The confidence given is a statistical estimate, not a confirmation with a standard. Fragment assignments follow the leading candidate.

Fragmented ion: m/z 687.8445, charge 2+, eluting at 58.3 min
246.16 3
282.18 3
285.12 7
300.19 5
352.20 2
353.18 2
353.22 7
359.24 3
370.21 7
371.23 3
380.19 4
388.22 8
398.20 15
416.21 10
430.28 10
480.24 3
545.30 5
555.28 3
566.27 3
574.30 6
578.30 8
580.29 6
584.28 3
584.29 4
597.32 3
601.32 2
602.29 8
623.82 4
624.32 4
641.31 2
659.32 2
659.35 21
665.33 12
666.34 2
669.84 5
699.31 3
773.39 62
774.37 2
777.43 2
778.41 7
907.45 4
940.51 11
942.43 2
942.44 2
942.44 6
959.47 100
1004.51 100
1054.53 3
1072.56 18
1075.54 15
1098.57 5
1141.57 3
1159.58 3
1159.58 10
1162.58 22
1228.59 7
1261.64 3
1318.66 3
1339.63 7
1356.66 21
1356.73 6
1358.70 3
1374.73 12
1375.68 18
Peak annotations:
246.16 y2 +AR
359.24 y3 +L
430.28 y4 +A
545.30 y5 +D
659.35 y6 +N
773.39 y7 +N
959.47 y8 +W
480.24 y8++
1072.56 y9 +L
1159.58 y10 +S
580.29 y10++
623.82 y11++ +S
659.32 y12++ +A
416.21 b5
602.29 b6 +W
942.44 y8-NH3
1054.53 y9-H2O
1141.57 y10-H2O
1228.59 y11-H2O
285.12 b4-H2O
398.20 b5-H2O
584.29 b6-H2O
699.31 b7-NH3
388.22 a5
574.30 a6
624.32 y11++ M+1
Leading candidate: GASSLWNNDALAR (almost certain)
Modified residues: none
Chemical formula: C58H91N19O20
Calculated mass: 1373.6688 Da
Error: +4.1 ppm
Backbone bonds with an ion: 11 of 12
Order not shown by the fragments: A12-R13
Likely interfering peptide: IVSAPELSGVQM(+15.99)K/2 at m/z 687.87, with b3 300.19, b4 371.23, y5 578.30, b6 597.32, y6 665.33, y7 778.41, y8 907.45, y9 1004.51, y10 1075.54, y11 1162.58, y12 1261.64

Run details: Digestion of the proteins employed trypsin. The instrument in this experiment was timsTOF HT.